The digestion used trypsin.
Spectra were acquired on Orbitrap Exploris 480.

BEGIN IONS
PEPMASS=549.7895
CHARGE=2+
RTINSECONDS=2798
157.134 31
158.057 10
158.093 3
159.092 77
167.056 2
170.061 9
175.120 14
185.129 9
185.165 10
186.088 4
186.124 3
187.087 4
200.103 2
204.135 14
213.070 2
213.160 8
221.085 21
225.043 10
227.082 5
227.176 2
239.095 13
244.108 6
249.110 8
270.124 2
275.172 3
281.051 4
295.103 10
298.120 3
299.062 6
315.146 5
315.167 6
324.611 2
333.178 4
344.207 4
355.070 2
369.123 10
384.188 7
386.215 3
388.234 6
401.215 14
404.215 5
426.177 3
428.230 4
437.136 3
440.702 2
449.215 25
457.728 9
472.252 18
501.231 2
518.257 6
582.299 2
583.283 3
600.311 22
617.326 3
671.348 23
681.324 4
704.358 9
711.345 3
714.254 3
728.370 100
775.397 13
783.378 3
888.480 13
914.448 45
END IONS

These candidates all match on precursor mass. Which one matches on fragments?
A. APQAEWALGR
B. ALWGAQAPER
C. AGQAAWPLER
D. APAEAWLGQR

Chosen: B (ALWGAQAPER).

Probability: 99%
Explained peaks: 157.13 = a2; 158.09 = y1-17; 159.09 = imm. W; 175.12 = y1; 185.13 = b2; 200.10 = int(AQ); 244.11 = int(WG); 315.15 = int(WGA); 384.19 = y3-17; 401.22 = y3; 428.23 = b4; 449.22 = y8-17^2+; 457.73 = y8^2+; 472.25 = y4; 582.30 = y5-18; 583.28 = y5-17; 600.31 = y5; 671.35 = y6; 711.35 = y7-17; 728.37 = y7; 914.45 = y8